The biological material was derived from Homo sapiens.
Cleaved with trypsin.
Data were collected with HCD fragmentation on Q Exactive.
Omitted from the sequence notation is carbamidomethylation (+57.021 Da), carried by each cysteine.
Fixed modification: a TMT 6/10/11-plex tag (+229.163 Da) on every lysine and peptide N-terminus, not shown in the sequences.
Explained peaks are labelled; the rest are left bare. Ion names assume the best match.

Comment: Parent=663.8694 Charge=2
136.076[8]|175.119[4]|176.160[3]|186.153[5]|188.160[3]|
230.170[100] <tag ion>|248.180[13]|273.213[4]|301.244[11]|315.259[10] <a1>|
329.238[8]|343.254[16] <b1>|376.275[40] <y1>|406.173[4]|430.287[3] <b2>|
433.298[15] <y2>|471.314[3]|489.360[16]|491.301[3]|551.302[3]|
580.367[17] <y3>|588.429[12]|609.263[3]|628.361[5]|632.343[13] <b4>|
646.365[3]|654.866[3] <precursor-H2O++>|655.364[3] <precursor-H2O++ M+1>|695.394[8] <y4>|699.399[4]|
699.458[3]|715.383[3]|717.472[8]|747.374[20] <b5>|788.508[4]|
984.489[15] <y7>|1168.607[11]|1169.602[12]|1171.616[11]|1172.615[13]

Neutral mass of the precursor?
Mass (neutral) 1325.724 Da, computed as (m/z − 1.00728) × 2.

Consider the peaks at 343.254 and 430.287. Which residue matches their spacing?
The two peaks differ by 87.033; this matches serine (S), residue mass 87.032.

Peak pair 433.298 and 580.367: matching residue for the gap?
The difference is 147.069, which corresponds to phenylalanine (F), residue mass 147.068.

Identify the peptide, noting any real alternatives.
1. ISSDDFGK | 99%

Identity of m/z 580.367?
That's y3 at m/z 580.367, in other words the last 3 residues (FGK), charge 1+.

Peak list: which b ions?
b1, b2, b4 and b5.